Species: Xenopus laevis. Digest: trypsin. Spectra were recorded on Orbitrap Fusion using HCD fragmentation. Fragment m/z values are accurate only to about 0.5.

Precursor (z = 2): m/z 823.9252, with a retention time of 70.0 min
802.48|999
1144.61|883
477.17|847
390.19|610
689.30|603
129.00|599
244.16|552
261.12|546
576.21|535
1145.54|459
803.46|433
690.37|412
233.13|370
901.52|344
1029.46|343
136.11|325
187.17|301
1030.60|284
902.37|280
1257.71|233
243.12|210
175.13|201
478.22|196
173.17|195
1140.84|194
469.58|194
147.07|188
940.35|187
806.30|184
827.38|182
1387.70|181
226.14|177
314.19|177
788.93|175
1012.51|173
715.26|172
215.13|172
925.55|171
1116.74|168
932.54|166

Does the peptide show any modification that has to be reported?
No modification to report.

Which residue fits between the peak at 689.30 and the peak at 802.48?
The distance between the peaks is 113.18, which fits the residue mass of leucine or isoleucine (L/I), 113.08.

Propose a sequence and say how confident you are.
1. MEEIDQVILVGGSTR (0.99)

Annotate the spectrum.
y_1 at 175.13, a_2 at 233.13, b_2-H2O at 243.12, b_2 at 261.12, b_3 at 390.19, y_5 at 477.17, y_5 13C at 478.22, y_6 at 576.21, y_7 at 689.30, y_8 at 802.48, y_8 13C at 803.46, b_7-H2O at 827.38, y_9 at 901.52, b_8-H2O at 940.35, y_10-NH3 at 1012.51, y_10 at 1029.46, y_10 13C at 1030.60, y_11 at 1144.61, y_11 13C at 1145.54, y_12 at 1257.71

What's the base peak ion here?
Identity of m/z 802.48: y_8 - the last 8 residues (ILVGGSTR), charge 1+.